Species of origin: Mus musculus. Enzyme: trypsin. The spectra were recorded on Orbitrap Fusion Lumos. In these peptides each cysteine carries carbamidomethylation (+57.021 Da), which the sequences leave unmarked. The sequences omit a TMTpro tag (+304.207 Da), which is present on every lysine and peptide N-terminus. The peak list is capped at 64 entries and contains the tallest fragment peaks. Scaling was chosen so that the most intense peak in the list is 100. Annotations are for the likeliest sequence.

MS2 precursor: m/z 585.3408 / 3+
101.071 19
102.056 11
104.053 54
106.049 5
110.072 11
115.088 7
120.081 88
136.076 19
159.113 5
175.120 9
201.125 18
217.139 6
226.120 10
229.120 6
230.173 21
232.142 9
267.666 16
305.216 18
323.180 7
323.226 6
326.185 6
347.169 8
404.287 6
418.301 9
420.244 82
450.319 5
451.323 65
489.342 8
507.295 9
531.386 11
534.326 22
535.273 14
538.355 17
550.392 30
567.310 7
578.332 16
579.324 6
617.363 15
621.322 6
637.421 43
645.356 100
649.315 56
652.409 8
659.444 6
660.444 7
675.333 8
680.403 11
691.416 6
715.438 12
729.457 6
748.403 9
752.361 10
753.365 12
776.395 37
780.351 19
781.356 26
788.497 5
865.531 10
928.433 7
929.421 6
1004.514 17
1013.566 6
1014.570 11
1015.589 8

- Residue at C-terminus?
  Lysine, i.e. K.

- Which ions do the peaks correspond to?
  451.323 → y1 +K
550.392 → y2 +V
637.421 → y3 +S
865.531 → y5 +DI
420.244 → b1 +D
645.356 → b3 +PQ
776.395 → b4 +M
1004.514 → b6 +ID
617.363 → a3
748.403 → a4
201.125 → int. IS
226.120 → int. PQ
229.120 → int. ID
101.071 → imm Q
104.053 → imm M
305.216 → cleaved tag

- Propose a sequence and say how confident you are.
  DPQMIDISVK
Probability correct: 99%
Runners-up: none close

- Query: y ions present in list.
  y1, y2, y3 and y5.

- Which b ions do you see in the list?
  b1, b3, b4 and b6.

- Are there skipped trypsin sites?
  Zero.

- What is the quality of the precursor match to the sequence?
  Calculated m/z 585.3386 implies an error of +3.7 ppm.